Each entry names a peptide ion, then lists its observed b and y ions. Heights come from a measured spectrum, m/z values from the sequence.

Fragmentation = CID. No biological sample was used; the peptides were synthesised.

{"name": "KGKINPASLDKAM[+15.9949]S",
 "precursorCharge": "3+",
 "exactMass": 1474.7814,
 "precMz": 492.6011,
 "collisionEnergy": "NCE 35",
 "m_z": [186.124, 214.155, 253.085, 271.176, 284.126, 314.219, 319.703, 324.122, 340.668, 355.221, 398.737, 419.702, 427.303, 452.217, 455.279, 468.229, 512.793, 525.250, 541.346, 567.244, 576.840, 612.359, 645.840, 674.350, 680.328, 685.877, 709.436, 767.360, 796.468, 838.398, 909.552, 935.450, 1024.579, 1049.493, 1162.577],
 "ab": [59, 7, 203, 26, 53, 65, 181, 895, 284, 4790, 879, 67, 222, 1897, 1522, 725, 402, 309, 655, 3477, 254, 1578, 147, 2015, 2311, 2267, 482, 10000, 263, 228, 25, 95, 44, 9, 11],
 "label": ["b2", "b4++", "y2", "b5++", "y5++", "b3", "b6++", "y3", "y6++", "b7++", "b8++", "y8++", "b4", "y4", "b9++", "y9++", "b10++", "y10++", "b5", "y5", "b11++", "b12++", "y12++", "y13++", "y6", "b13++", "b7", "y7", "b8", "y8", "b9", "y9", "b10", "y10", "y11"]}

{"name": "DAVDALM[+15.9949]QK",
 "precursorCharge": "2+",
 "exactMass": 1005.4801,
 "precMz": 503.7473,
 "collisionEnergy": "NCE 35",
 "m_z": [147.113, 187.071, 268.149, 275.171, 286.140, 303.668, 361.181, 401.167, 410.715, 422.207, 446.234, 472.204, 535.291, 585.288, 606.328, 721.355, 732.323, 820.423, 860.382, 891.460],
 "ab": [49, 2113, 149, 465, 2783, 8, 52, 993, 5620, 3430, 215, 2296, 2649, 2096, 1951, 10000, 631, 1865, 378, 5],
 "label": ["y1", "b2", "y4++", "y2", "b3", "y5++", "y6++", "b4", "y7++", "y3", "y8++", "b5", "y4", "b6", "y5", "y6", "b7", "y7", "b8", "y8"]}

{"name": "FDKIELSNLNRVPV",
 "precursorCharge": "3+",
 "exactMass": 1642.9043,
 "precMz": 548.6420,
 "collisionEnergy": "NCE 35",
 "m_z": [215.139, 263.103, 292.679, 314.207, 317.166, 349.221, 373.708, 391.198, 406.243, 417.224, 449.759, 470.309, 474.245, 504.282, 506.301, 530.787, 584.352, 587.809, 627.364, 633.324, 665.859, 691.412, 697.436, 715.394, 746.408, 748.925, 763.920, 811.478, 833.440, 898.510, 947.483, 1011.595, 1060.567, 1174.610],
 "ab": [1526, 35, 7, 136, 9, 93, 42, 60, 148, 54, 114, 201, 203, 161, 108, 449, 966, 61, 11, 72, 649, 130, 221, 10000, 112, 47, 93, 65, 113, 13, 162, 4, 4, 1],
 "label": ["y2", "b2", "y5++", "y3", "b5++", "y6++", "b6++", "b3", "y7++", "b7++", "y8++", "y4", "b8++", "b4", "y9++", "b9++", "y5", "b10++", "y11++", "b5", "b11++", "y12++", "y6", "b12++", "b6", "y13++", "b13++", "y7", "b7", "y8", "b8", "y9", "b9", "b10"]}

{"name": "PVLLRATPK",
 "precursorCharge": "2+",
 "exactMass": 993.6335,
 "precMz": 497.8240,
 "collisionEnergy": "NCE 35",
 "m_z": [147.113, 197.128, 244.166, 286.679, 290.202, 310.213, 343.221, 345.213, 376.245, 399.763, 416.250, 423.297, 424.771, 449.298, 572.352, 579.398, 650.435, 685.436, 751.482, 798.520, 848.535, 897.588],
 "ab": [820, 2766, 4414, 117, 179, 1506, 3848, 607, 1232, 1908, 512, 3215, 2065, 1390, 1064, 746, 790, 2473, 10000, 7358, 2759, 883],
 "label": ["y1", "b2", "y2", "y5++", "b5++", "b3", "y6++", "y3", "b7++", "y7++", "y4", "b4", "b8++", "y8++", "y5", "b5", "b6", "y6", "b7", "y7", "b8", "y8"]}

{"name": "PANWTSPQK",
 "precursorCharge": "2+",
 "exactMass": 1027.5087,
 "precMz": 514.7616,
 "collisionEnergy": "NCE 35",
 "m_z": [147.113, 169.097, 275.171, 283.140, 372.224, 430.717, 459.256, 466.235, 469.219, 560.304, 570.267, 657.299, 746.383, 754.352, 860.426, 882.410, 931.463],
 "ab": [91, 1685, 122, 2576, 2952, 264, 4004, 197, 1498, 5566, 993, 949, 4243, 175, 10000, 1041, 2566],
 "label": ["y1", "b2", "y2", "b3", "y3", "y7++", "y4", "y8++", "b4", "y5", "b5", "b6", "y6", "b7", "y7", "b8", "y8"]}

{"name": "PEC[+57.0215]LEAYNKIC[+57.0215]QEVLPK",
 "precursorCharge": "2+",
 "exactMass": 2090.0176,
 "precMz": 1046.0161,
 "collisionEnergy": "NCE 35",
 "m_z": [357.250, 387.133, 456.318, 500.217, 553.253, 585.361, 614.840, 629.260, 689.810, 696.371, 700.297, 713.419, 753.839, 796.411, 818.361, 852.953, 863.360, 867.895, 873.450, 924.437, 932.968, 972.963, 977.403, 986.534, 997.490, 1105.498, 1114.629, 1218.582, 1228.672, 1378.613, 1391.735, 1462.772, 1506.672, 1591.815, 1635.714, 1704.899, 1734.783, 1847.867, 1864.930, 1944.919],
 "ab": [1577, 2231, 1217, 941, 215, 898, 288, 3262, 172, 569, 3057, 710, 1013, 710, 2815, 537, 3945, 5425, 4692, 4526, 7202, 1403, 2021, 4954, 914, 2612, 2382, 4771, 4893, 1471, 4014, 5469, 910, 2252, 2185, 486, 3826, 10000, 48, 47],
 "label": ["y3", "b3", "y4", "b4", "b9++", "y5", "y10++", "b5", "b11++", "y11++", "b6", "y6", "b12++", "y13++", "b13++", "y14++", "b7", "b14++", "y7", "b15++", "y15++", "b16++", "b8", "y8", "y16++", "b9", "y9", "b10", "y10", "b11", "y11", "y12", "b12", "y13", "b13", "y14", "b14", "b15", "y15", "b16"]}

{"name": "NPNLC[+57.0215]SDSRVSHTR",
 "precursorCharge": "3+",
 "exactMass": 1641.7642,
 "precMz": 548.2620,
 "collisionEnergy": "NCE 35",
 "m_z": [175.119, 207.116, 212.103, 250.632, 276.167, 300.167, 378.217, 413.226, 421.733, 439.230, 479.247, 500.258, 572.264, 599.261, 599.326, 602.778, 615.780, 659.320, 684.310, 686.293, 716.341, 734.833, 755.427, 764.868, 801.320, 842.459, 888.352, 957.486, 1143.521, 1230.553],
 "ab": [906, 34, 838, 65, 220, 78, 158, 437, 10000, 625, 648, 2448, 243, 375, 375, 5722, 52, 7716, 241, 164, 3202, 209, 558, 481, 1661, 196, 5, 53, 4, 13],
 "label": ["y1", "y3++", "b2", "y4++", "y2", "y5++", "y6++", "y3", "y7++", "b4", "y8++", "y4", "b10++", "b5", "y5", "y10++", "b11++", "y11++", "b12++", "b6", "y12++", "b13++", "y6", "y13++", "b7", "y7", "b8", "y8", "b10", "b11"]}

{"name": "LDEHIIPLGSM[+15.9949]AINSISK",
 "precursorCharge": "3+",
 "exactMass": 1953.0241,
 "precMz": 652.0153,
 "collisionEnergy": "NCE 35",
 "m_z": [229.118, 234.145, 248.114, 331.198, 347.229, 358.161, 361.198, 409.724, 434.261, 440.234, 466.266, 483.750, 494.777, 495.220, 512.261, 538.293, 548.304, 608.304, 611.810, 617.329, 661.388, 673.871, 703.871, 721.388, 730.413, 732.425, 760.893, 804.409, 818.441, 863.464, 879.460, 920.977, 931.525, 966.492, 988.546, 1023.514, 1075.578, 1136.598, 1222.614, 1233.651, 1293.651, 1406.735],
 "ab": [43, 1899, 3, 33, 614, 37, 42, 566, 1428, 1262, 684, 1432, 448, 208, 1248, 1085, 3665, 4995, 2896, 10000, 3391, 781, 4705, 6719, 123, 3904, 2725, 2856, 210, 172, 892, 47, 2246, 252, 956, 697, 570, 40, 52, 38, 70, 57],
 "label": ["b2", "y2", "b4++", "y6++", "y3", "b3", "b6++", "b7++", "y4", "y8++", "b8++", "y9++", "b9++", "b4", "y10++", "b10++", "y5", "b5", "b11++", "y12++", "y6", "y13++", "b13++", "b6", "y14++", "y7", "b14++", "b15++", "b7", "y16++", "y8", "y17++", "b8", "y9", "b9", "y10", "b10", "y11", "b11", "y12", "b12", "b13"]}

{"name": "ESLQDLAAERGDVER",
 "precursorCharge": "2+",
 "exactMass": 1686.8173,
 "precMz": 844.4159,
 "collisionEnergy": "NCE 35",
 "m_z": [304.162, 403.230, 430.715, 458.225, 466.233, 518.257, 557.280, 558.294, 573.251, 575.278, 643.305, 686.336, 731.379, 736.379, 757.360, 757.373, 779.895, 828.410, 860.422, 931.459, 957.452, 1002.496, 1113.553, 1115.580, 1170.575, 1230.607, 1285.602, 1384.670, 1471.750, 1513.713, 1558.782],
 "ab": [325, 4326, 501, 328, 424, 697, 1433, 7734, 461, 1002, 389, 724, 1571, 825, 941, 941, 10000, 350, 227, 133, 254, 595, 413, 662, 424, 305, 4854, 374, 101, 2372, 303],
 "label": ["y2", "y3", "y7++", "b4", "y8++", "y4", "b10++", "y10++", "b5", "y5", "b12++", "b6", "y6", "y13++", "b14++", "b7", "y14++", "b8", "y7", "y8", "b9", "y9", "b10", "y10", "b11", "y11", "b12", "b13", "y13", "b14", "y14"]}

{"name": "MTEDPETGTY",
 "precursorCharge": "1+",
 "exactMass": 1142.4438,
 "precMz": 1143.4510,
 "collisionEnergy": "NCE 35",
 "m_z": [340.150, 362.138, 441.198, 477.165, 570.241, 574.218, 667.293, 703.260, 782.320, 804.308, 861.329, 911.363, 962.377, 1012.411],
 "ab": [21, 32, 355, 500, 90, 161, 6802, 2346, 1382, 3652, 3022, 309, 10000, 87],
 "label": ["y3", "b3", "y4", "b4", "y5", "b5", "y6", "b6", "y7", "b7", "b8", "y8", "b9", "y9"]}

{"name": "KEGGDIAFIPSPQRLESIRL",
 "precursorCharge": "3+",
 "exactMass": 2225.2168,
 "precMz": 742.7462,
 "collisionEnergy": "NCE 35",
 "m_z": [244.111, 258.145, 288.203, 315.166, 336.172, 372.188, 401.287, 466.248, 487.215, 488.319, 507.806, 556.333, 558.290, 600.299, 606.817, 617.362, 648.375, 671.336, 704.917, 730.446, 778.451, 805.438, 813.970, 818.404, 869.960, 870.512, 886.547, 913.476, 928.025, 931.488, 956.536, 970.018, 985.047, 1014.605, 1028.541, 1048.068, 1049.568, 1111.658, 1115.573, 1198.690, 1212.626],
 "ab": [43, 238, 149, 205, 84, 155, 240, 67, 649, 738, 268, 367, 301, 1081, 153, 935, 3869, 845, 4908, 3131, 2843, 3169, 5135, 576, 498, 5542, 237, 1916, 898, 902, 1688, 911, 10000, 414, 460, 9522, 9195, 958, 78, 256, 71],
 "label": ["b5++", "b2", "y2", "b3", "b7++", "b4", "y3", "b9++", "b5", "y4", "y8++", "y9++", "b11++", "b6", "b12++", "y5", "y11++", "b7", "y12++", "y6", "y13++", "b15++", "y14++", "b8", "b16++", "y15++", "y7", "b17++", "y16++", "b9", "y17++", "b18++", "y18++", "y8", "b10", "b19++", "y19++", "y9", "b11", "y10", "b12"]}